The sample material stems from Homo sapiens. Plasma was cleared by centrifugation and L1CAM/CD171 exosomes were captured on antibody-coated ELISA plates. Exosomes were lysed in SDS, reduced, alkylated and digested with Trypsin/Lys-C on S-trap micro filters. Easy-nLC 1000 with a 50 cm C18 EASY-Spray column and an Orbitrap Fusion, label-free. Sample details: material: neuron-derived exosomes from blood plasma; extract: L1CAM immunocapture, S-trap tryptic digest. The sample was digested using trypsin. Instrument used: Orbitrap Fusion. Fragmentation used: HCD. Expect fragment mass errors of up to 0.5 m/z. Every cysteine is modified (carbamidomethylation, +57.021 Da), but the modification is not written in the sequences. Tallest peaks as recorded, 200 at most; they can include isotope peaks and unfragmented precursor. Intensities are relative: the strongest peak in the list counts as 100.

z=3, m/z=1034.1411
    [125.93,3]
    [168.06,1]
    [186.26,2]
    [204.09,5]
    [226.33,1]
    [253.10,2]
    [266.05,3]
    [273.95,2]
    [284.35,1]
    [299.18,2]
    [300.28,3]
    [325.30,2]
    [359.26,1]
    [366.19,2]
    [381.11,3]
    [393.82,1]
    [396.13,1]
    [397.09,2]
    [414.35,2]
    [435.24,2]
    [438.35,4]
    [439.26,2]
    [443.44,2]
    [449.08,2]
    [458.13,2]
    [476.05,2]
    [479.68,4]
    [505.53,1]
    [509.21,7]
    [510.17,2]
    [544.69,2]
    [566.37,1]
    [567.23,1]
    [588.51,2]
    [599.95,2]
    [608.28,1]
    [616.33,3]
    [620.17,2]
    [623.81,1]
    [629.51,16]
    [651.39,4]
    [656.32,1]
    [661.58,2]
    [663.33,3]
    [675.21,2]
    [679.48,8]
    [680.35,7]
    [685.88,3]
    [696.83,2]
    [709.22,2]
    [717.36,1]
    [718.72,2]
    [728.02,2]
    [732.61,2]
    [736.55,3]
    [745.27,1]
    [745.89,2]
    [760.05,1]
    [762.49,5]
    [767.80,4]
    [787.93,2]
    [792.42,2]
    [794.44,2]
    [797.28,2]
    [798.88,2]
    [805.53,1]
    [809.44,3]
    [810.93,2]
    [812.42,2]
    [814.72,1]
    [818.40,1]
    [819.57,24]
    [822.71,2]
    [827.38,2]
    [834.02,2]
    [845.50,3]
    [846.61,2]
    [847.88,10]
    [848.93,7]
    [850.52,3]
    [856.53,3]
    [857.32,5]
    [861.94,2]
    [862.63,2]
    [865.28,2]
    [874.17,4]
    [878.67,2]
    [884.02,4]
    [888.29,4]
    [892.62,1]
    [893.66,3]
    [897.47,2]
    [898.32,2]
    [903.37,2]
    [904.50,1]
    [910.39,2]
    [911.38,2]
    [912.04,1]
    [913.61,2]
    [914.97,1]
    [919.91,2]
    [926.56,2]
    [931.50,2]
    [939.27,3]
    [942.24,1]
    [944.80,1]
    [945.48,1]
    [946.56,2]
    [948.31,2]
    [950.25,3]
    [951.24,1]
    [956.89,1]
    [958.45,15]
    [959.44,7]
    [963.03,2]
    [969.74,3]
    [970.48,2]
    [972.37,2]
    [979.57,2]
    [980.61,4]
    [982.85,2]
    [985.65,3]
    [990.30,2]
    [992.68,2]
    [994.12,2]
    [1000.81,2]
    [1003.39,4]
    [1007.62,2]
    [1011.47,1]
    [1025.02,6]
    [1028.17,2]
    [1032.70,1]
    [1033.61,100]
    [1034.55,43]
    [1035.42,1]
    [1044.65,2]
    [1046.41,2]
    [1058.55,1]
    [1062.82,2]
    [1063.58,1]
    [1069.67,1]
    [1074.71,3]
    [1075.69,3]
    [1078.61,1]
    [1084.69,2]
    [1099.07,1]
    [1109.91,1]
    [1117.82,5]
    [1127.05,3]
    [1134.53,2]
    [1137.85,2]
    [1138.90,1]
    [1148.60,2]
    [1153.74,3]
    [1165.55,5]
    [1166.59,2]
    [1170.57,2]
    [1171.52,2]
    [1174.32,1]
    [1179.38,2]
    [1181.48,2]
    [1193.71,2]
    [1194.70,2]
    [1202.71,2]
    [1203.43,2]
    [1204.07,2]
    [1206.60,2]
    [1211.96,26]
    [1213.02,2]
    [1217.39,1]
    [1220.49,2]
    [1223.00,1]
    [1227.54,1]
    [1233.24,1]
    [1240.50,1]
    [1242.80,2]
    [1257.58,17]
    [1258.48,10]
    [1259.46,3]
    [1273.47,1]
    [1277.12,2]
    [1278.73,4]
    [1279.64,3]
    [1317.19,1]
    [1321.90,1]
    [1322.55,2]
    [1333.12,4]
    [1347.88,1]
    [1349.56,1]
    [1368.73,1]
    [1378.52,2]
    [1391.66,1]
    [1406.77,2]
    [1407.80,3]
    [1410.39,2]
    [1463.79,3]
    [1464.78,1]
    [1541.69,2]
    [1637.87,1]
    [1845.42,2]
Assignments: 438.35 (b5); 608.28 (b7); 629.51 (y13^2); 651.39 (a8); 679.48 (b8); 717.36 (y7); 792.42 (b9); 819.57 (y17^2); 827.38 (y9-H2O); 845.50 (y9); 846.61 (y9 M+1); 847.88 (y18^2); 912.04 (y19^2); 946.56 (b11); 958.45 (y10); 959.44 (y10 M+1); 985.65 (y20^2); 1074.71 (b12); 1202.71 (y25-H2O^2); 1211.96 (y25^2); 1257.58 (y13); 1258.48 (y13 M+1); 1278.73 (b14); 1279.64 (b14 M+1); 1406.77 (b15); 1637.87 (y17)
Call: GLP[Oxidation]GPP[Oxidation]GAP[Oxidation]GPQGFQGPPGEP[Oxidation]GEP[Oxidation]GASGPMGP[Oxidation]R
Probability: 0.40
Runners-up: -
Measured neutral mass: 3099.401 Da